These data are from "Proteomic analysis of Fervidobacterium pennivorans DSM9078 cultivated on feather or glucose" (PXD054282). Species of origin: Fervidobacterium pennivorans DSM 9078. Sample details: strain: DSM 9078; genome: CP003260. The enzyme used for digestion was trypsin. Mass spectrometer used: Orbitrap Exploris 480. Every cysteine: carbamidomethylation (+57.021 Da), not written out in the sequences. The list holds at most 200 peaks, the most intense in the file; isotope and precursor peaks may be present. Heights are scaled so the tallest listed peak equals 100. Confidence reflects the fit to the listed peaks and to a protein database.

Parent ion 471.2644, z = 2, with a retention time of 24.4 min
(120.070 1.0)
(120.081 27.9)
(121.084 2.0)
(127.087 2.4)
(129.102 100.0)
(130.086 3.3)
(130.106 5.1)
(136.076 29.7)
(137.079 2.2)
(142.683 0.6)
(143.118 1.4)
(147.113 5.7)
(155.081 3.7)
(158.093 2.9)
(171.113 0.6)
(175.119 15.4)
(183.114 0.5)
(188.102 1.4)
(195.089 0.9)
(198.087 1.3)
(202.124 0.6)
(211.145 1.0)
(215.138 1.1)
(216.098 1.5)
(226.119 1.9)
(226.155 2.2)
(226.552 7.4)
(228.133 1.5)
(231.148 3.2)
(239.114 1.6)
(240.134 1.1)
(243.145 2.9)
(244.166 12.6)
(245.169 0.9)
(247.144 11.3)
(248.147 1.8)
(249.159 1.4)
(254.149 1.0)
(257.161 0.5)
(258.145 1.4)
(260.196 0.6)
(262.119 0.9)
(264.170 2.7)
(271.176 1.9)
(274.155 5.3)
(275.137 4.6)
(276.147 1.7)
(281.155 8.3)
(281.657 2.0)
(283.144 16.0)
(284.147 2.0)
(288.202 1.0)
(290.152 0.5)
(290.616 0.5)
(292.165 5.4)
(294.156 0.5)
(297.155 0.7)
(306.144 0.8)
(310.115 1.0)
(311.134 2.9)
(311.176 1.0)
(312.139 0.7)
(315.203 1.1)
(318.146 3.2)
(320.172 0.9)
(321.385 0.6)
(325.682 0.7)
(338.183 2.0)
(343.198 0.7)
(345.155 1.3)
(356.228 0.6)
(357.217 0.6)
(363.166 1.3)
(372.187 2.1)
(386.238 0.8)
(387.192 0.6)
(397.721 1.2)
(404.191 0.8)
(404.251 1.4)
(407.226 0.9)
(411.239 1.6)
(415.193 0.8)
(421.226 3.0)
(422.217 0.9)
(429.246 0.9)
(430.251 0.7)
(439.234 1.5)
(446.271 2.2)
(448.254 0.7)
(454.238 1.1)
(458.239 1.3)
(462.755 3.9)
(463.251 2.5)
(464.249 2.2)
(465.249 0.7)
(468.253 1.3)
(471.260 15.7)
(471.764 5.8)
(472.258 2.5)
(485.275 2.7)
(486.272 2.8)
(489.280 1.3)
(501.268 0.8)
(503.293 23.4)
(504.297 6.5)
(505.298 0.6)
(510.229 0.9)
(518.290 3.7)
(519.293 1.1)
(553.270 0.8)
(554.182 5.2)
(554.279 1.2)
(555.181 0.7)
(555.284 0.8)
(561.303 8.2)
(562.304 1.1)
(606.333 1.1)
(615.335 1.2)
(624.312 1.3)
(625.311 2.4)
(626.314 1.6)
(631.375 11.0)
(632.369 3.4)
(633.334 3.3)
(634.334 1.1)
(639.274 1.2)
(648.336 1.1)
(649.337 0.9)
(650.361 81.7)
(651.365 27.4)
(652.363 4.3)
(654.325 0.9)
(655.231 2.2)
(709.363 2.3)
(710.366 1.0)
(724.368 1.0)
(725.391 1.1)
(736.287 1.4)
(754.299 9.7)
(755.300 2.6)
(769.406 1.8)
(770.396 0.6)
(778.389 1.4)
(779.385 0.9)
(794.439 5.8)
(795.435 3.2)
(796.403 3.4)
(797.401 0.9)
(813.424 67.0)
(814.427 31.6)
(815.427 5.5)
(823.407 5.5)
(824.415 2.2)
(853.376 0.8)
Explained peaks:
Imm-F: 120.081
Imm-F+i: 121.084
Imm-Y: 136.076
Imm-Y+i: 137.079
y1-NH3: 158.093
y1: 175.119
internal GGT-H2O: 198.087
internal TL: 215.138
internal GGT: 216.098
y5-H2O(2+): 243.145
internal FGG: 262.119
a2: 264.170
y2-NH3: 271.176
b2-H2O: 274.155
b2-NH3: 275.137
y2: 288.202
b2: 292.165
y6(2+): 325.682
internal FGGT: 363.166
a3: 411.239
b3-H2O: 421.226
y4-NH3: 429.246
b3: 439.234
y4: 446.271
precursor-NH3(2+): 462.755
precursor(2+): 471.260
precursor(2+)+i: 471.764
y5: 503.293
y5+i: 504.297
y5+2i: 505.298
y6-NH3: 633.334
y6-NH3+i: 634.334
y6: 650.361
y6+i: 651.365
y6+2i: 652.363
b6: 654.325
y7-NH3: 796.403
y7-NH3+i: 797.401
y7: 813.424
y7+i: 814.427
y7+2i: 815.427
Best match: KYFGGTLR
Probability: 99%
Mods: none
Molecular formula: C44H68N12O11
Calculated mass: 940.5131 Da
Precursor mass error: +1.3 ppm
Explained intensity: 53%
Backbone bonds with an ion: 6 of 7
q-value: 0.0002
Protein match: Urocanate hydratase (hutU, H9UEG2)
Order taken from the database: G5-T6